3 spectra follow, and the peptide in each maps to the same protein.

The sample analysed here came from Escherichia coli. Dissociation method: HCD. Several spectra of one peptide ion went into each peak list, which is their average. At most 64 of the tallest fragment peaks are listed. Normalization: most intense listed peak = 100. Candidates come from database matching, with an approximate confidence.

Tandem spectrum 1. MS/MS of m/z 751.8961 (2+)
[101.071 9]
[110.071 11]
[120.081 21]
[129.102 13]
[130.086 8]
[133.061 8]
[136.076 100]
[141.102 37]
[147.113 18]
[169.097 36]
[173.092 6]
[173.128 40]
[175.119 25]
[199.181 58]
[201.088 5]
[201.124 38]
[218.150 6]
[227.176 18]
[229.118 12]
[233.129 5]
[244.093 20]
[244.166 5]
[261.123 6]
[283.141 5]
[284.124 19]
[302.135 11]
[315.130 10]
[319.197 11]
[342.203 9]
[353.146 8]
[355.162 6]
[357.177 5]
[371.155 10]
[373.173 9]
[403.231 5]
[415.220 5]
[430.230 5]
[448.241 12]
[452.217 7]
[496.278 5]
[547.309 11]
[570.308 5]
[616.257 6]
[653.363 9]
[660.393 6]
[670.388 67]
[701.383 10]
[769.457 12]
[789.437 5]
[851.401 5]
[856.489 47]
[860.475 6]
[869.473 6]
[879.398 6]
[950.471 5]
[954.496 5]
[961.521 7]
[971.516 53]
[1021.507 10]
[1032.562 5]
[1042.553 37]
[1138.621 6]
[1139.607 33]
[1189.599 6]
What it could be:
1. SLYPAN(deam)SVPAVVER 0.99
Ions assigned:
136.076: Imm-Y
141.102: internal PA-CO
169.097: internal PA
173.128: a2
175.119: y1
201.124: b2
229.118: internal VE
233.129: internal YP-CO
261.123: internal YP
284.124: internal PAN(deam)
302.135: internal N(deam)SV
371.155: internal PAN(deam)S
373.173: internal AN(deam)SV
403.231: y3
496.278: internal PAVVE
570.308: y11 2+
653.363: y6-NH3
670.388: y6
769.457: y7
856.489: y8
954.496: y9-NH3
971.516: y9
1042.553: y10
1139.607: y11

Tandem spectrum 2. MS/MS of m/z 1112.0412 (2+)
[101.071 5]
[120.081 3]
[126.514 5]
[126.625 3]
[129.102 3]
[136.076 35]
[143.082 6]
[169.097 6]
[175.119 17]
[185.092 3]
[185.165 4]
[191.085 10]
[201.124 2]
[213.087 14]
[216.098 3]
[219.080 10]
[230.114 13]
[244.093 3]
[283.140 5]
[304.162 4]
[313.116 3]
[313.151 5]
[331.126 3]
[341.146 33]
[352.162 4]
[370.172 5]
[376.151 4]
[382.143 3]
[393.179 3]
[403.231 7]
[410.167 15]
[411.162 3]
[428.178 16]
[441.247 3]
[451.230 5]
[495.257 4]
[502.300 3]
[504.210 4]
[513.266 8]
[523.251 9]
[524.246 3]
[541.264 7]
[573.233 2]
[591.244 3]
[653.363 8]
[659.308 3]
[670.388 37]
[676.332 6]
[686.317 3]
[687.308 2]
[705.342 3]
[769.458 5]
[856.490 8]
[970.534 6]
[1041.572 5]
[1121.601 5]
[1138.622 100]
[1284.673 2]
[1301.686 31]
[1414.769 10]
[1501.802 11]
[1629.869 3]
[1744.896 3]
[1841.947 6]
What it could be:
1. SMYPDQSLYPANSVPAVVER 0.99
Ions assigned:
101.071: Imm-Q
136.076: Imm-Y
169.097: internal PA
175.119: y1
185.092: internal PD-CO
191.085: a2
201.124: internal SL
213.087: internal PD
216.098: internal QS
219.080: b2
244.093: internal DQ
283.140: internal PAN
304.162: y2
313.116: internal DQS-H2O
331.126: internal DQS
341.146: internal PDQ
370.172: internal PANS
376.151: internal YPD
382.143: b3
403.231: y3
428.178: internal PDQS
502.300: y4
504.210: internal YPDQ
541.264: internal PDQSL
653.363: y6-NH3
670.388: y6
769.458: y7
856.490: y8
970.534: y9
1041.572: y10
1121.601: y11-NH3
1138.622: y11
1301.686: y12
1414.769: y13
1501.802: y14
1629.869: y15
1744.896: y16
1841.947: y17

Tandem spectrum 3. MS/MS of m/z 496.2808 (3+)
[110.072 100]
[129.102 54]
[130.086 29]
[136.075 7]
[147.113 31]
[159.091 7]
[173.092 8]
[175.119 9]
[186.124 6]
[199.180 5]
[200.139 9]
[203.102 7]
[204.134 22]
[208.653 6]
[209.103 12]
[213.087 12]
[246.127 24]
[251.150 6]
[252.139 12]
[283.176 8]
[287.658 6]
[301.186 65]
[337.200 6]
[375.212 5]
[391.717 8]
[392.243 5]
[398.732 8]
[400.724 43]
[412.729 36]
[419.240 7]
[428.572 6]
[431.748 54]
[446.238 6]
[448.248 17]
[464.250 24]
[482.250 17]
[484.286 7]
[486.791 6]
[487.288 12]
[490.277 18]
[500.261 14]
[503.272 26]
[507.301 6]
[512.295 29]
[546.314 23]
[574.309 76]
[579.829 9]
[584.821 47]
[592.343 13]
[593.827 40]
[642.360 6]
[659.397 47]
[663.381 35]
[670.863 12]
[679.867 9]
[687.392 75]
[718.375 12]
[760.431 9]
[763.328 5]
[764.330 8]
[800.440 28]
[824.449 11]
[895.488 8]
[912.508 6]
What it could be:
1. RFAQAIHAKYPGK 0.99
Ions assigned:
110.072: Imm-H
129.102: y1-H2O
130.086: y1-NH3
136.075: Imm-Y
147.113: y1
186.124: y2-H2O
200.139: internal AK
204.134: y2
209.103: internal HA
251.150: internal IH
252.139: b4 2+
283.176: y3-H2O
287.658: b5 2+
301.186: y3
337.200: internal HAK
375.212: b3
400.724: y7 2+
412.729: b7 2+
446.238: y4-H2O
448.248: b8 2+
464.250: y4
490.277: prec-H2O 3+
500.261: internal HAKY
503.272: b4
512.295: b9 2+
546.314: a5
574.309: b5
584.821: b10-H2O 2+
592.343: y5
593.827: b10 2+
659.397: a6
663.381: y6
670.863: b12 2+
687.392: b6
800.440: y7
824.449: b7
895.488: b8

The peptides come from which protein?
Isocitrate lyase (aceA, P0A9G6).

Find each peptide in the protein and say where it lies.
SMYPDQSLYPANSVPAVVER (104-123), SLYPANSVPAVVER (110-123), RFAQAIHAKYPGK (300-312).

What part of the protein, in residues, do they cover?
33 of 434 residues; coverage 8%.